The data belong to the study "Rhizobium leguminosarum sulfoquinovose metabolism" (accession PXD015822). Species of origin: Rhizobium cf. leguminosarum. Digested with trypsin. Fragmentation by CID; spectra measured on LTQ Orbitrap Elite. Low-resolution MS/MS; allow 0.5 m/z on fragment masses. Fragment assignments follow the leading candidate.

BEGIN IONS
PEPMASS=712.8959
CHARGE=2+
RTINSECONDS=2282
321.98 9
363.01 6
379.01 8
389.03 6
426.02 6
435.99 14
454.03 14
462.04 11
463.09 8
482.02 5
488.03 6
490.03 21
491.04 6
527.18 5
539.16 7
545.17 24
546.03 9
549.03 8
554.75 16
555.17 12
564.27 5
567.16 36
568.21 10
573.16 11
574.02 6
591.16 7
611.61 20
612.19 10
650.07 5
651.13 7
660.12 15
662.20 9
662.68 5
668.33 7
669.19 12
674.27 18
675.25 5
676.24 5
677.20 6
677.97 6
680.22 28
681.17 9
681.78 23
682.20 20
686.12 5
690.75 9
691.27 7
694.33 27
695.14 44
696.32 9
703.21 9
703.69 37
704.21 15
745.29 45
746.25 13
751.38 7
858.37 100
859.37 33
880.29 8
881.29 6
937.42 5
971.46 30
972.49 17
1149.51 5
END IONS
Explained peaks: y3 +ITR 389.03 | y5 +GV 545.17 | y6 +E 674.27 | y7 +A 745.29 | y8 +L 858.37 | y9 +I 971.46 | y10^2 +H 554.75 | y12^2 +GG 612.19 | b5 454.03 | b6 +I 567.16 | b7 +L 680.22 | b8 +A 751.38 | b9 +E 880.29 | b10 +G 937.42 | b12 +VI 1149.51 | y5-H2O 527.18 | b5-H2O 435.99 | b6-H2O 549.03 | b7-H2O 662.20 | a5 426.02 | a6 539.16 | precursor-H2O^2 703.69 | y5 iso1 546.03 | b6 iso1 568.21 | y6 iso1 675.25 | b7 iso1 681.17 | y7 iso1 746.25 | y8 iso1 859.37 | b9 iso1 881.29 | y9 iso1 972.49
Peptide candidates:
#1 TTGGHILAEGVITR [secure]
Modifications: none | Calculated monoisotopic mass: 1423.7783 Da | Matched intensity: 59% | Neutral mass: 1423.777 Da